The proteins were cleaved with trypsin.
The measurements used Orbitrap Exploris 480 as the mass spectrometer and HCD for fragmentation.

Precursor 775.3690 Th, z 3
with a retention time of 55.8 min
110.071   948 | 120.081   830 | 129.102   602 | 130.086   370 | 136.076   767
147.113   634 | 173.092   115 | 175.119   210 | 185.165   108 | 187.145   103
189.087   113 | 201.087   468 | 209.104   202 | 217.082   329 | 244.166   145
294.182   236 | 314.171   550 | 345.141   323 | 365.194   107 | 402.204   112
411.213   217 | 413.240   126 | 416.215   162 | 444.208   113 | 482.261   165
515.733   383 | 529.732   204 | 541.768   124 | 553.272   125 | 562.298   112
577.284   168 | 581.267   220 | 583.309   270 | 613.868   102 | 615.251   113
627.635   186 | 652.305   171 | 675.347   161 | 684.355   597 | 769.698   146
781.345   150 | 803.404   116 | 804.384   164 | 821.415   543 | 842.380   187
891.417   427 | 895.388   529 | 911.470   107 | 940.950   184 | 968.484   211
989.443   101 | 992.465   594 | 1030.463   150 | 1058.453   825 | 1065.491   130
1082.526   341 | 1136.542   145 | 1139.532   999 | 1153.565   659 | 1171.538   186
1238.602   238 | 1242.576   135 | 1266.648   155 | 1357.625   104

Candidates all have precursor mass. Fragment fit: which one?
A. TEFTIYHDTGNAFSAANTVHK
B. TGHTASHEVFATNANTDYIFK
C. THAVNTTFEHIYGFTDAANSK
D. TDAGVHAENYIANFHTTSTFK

Pick D, TDAGVHAENYIANFHTTSTFK.

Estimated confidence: 99%
Matched peaks: immonium H (110.071), immonium F (120.081), y_1-H2O (129.102), y_1-NH3 (130.086), immonium Y (136.076), y_1 (147.113), internal-AE-CO (173.092), a_2 (189.087), internal-AE (201.087), internal-HA (209.104), b_2 (217.082), y_2 (294.182), b_4 (345.141), internal-AGVH (365.194), y_7-H2O 2+ (402.204), y_7 2+ (411.213), a_5 (416.215), b_5 (444.208), y_4 (482.261), b_10 2+ (529.732), y_9 2+ (541.768), a_6 (553.272), y_10 2+ (577.284), b_6 (581.267), y_5 (583.309), b_7 (652.305), y_6 (684.355), p-NH3 3+ (769.698), b_8 (781.345), y_7-H2O (803.404), y_7-NH3 (804.384), y_7 (821.415), b_9 (895.388), y_16 2+ (940.950), y_8 (968.484), a_10 (1030.463), b_10 (1058.453), y_9-NH3 (1065.491), y_9 (1082.526), y_10-NH3 (1136.542), y_10 (1153.565), b_11 (1171.538), b_12 (1242.576), y_11 (1266.648)